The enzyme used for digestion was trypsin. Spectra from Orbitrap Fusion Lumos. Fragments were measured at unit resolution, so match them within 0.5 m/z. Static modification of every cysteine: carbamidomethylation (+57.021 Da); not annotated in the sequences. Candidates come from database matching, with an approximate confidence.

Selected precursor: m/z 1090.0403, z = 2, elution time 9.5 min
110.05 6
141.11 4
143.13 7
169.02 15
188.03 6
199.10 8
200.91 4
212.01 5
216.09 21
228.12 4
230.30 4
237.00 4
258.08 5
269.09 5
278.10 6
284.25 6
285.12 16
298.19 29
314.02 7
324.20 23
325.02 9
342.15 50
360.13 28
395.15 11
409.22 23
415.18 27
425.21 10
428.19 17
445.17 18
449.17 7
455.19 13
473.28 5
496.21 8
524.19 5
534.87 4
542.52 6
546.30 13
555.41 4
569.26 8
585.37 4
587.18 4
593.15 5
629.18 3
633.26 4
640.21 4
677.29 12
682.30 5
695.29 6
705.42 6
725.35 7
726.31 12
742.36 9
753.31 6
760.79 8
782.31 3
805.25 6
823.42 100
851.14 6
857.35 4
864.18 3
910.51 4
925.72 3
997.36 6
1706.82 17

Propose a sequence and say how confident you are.
NTSGLPAEPESVSSPPTLHMK (almost certain, 99%)

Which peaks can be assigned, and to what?
278.10,y2 +MK
415.18,y3 +H
629.18,y5 +TL
726.31,y6 +P
823.42,y7 +P
910.51,y8 +S
997.36,y9 +S
705.42,y13^2+
1706.82,y16 +PAE
216.09,b2 +NT
360.13,b4 +SG
473.28,b5 +L
760.79,y14-H2O^2+
199.10,b2-NH3
285.12,b3-H2O
342.15,b4-H2O
455.19,b5-H2O
753.31,b8-NH3
188.03,a2
445.17,a5
742.36,a8
110.05,imm(H)